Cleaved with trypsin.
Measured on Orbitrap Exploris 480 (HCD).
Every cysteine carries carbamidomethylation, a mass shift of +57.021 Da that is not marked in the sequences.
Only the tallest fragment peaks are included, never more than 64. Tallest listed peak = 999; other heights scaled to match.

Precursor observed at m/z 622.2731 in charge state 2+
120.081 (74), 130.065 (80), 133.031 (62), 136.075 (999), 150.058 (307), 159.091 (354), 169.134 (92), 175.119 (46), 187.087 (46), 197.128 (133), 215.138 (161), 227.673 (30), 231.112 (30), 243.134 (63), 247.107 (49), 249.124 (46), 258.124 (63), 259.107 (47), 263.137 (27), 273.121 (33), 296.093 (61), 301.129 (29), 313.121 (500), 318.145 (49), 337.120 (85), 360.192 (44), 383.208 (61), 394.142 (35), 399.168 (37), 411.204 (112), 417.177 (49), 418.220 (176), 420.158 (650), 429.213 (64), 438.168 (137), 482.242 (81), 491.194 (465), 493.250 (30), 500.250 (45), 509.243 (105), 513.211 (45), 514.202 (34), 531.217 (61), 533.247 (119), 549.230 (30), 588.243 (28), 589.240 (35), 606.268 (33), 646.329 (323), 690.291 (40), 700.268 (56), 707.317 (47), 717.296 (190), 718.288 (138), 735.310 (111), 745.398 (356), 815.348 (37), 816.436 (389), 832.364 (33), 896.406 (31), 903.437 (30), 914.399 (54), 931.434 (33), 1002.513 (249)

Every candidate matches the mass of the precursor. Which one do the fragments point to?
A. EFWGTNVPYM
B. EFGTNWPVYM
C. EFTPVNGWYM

B

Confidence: very strong
Annotation:
120.081: imm F
136.075: imm Y
150.058: y1
159.091: imm W
249.124: a2
259.107: b2-H2O
273.121: internal GTN
313.121: y2
360.192: internal PVY
383.208: internal WPV
417.177: b4-H2O
509.243: y4
531.217: b5-H2O
549.230: b5
707.317: a6
717.296: b6-H2O
718.288: b6-NH3
735.310: b6
832.364: b7
903.437: a8
914.399: b8-NH3
931.434: b8